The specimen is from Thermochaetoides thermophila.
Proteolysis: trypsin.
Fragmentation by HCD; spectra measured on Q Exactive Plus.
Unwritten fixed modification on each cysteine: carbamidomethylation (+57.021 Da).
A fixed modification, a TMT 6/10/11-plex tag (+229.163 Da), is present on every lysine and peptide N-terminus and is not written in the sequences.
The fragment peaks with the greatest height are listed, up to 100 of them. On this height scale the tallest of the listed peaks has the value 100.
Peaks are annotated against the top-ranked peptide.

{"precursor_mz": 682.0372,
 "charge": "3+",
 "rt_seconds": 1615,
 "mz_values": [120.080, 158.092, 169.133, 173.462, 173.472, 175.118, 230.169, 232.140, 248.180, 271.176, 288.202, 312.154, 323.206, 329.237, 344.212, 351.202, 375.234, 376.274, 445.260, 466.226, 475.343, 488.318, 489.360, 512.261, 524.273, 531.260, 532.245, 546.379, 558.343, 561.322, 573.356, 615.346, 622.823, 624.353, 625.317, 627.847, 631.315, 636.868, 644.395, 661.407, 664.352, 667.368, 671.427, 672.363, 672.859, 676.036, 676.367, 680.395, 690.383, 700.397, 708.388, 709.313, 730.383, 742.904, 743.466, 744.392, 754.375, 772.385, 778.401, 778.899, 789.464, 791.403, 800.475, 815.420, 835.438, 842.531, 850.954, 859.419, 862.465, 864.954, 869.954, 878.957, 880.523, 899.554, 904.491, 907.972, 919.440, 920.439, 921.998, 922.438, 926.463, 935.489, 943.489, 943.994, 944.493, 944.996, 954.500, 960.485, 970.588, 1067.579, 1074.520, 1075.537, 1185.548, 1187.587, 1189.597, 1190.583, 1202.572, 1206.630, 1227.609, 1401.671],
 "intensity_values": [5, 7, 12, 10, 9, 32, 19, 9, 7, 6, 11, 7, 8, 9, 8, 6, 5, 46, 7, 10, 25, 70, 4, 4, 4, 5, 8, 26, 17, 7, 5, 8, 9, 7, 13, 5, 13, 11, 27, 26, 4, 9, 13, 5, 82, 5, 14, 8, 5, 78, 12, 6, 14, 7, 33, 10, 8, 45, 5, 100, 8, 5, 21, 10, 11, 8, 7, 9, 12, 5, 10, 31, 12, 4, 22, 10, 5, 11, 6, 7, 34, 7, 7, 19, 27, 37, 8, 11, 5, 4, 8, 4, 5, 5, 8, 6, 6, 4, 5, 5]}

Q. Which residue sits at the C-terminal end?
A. Arginine, written R.

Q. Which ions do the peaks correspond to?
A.
175.12 → y1
288.20 → y2
375.23 → y3
488.32 → y4
700.40 → y6
815.42 → y7
622.82 → y10^2
850.95 → y14^2
344.21 → b1
445.26 → b2
558.34 → b3
671.43 → b4
800.48 → b5
615.35 → b8^2
672.86 → b9^2
778.90 → b11^2
835.44 → b12^2
878.96 → b13^2
158.09 → y1-NH3
271.18 → y2-NH3
954.50 → y8-NH3
1067.58 → y9-NH3
1227.61 → y10-NH3
664.35 → b9-NH3^2
869.95 → b13-H2O^2
676.04 → prec-H2O^3
676.37 → prec-NH3^3
230.17 → tag ion

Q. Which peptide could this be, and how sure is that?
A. NTILECLRDPDISIR (prob. 99%)
Further peaks fit a co-eluting peptide: VPFAVVGANTEVVNADGR (3+, m/z 682.04): y2 232.14, y5 532.25, b3 573.36, y6 631.32, b4 644.40, y7 730.38, b5 743.47, b6 842.53, y8 859.42, b7 899.55, b8 970.59, y10 1074.52, y12 1202.57